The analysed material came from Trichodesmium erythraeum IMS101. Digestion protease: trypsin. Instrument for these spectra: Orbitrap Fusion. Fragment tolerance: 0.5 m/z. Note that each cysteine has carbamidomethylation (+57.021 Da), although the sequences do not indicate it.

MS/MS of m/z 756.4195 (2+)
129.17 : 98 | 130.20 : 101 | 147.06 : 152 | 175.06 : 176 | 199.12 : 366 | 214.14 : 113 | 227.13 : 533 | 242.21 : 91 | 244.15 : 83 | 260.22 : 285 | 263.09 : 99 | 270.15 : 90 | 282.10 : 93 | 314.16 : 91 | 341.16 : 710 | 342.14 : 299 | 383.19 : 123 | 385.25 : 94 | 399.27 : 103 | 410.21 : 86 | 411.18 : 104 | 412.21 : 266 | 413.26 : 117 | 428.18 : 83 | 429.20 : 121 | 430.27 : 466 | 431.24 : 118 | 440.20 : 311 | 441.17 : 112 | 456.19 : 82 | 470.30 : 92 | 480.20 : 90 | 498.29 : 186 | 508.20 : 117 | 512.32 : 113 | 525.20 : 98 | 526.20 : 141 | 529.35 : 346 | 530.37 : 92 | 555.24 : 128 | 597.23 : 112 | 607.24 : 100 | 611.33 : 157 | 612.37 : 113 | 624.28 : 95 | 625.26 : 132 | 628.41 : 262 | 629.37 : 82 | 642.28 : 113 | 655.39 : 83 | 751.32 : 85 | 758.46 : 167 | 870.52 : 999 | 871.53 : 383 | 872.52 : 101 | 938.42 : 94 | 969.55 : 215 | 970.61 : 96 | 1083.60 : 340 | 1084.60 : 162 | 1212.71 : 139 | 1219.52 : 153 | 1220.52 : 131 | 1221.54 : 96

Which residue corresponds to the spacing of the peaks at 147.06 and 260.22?
The gap is 113.16, which matches leucine or isoleucine (L/I), residue mass 113.08.

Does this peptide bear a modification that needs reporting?
The answer is no.

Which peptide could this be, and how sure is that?
DSPENVLEVVGILK
Match probability: 99%

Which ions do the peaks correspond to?
147.06 (y1), 260.22 (y2), 430.27 (y4), 529.35 (y5), 628.41 (y6), 870.52 (y8), 969.55 (y9), 1083.60 (y10), 1212.71 (y11), 655.39 (y12 2+), 429.20 (b4), 642.28 (b6), 129.17 (y1-H2O), 242.21 (y2-H2O), 512.32 (y5-NH3), 282.10 (b3-H2O), 411.18 (b4-H2O), 525.20 (b5-H2O), 526.20 (b5-NH3), 624.28 (b6-H2O), 625.26 (b6-NH3), 175.06 (a2), 431.24 (y4 isotope), 530.37 (y5 isotope), 629.37 (y6 isotope), 871.53 (y8 isotope), 970.61 (y9 isotope), 1084.60 (y10 isotope)

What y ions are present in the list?
y1, y2, y4, y5, y6, y8, y9, y10, y11 and y12.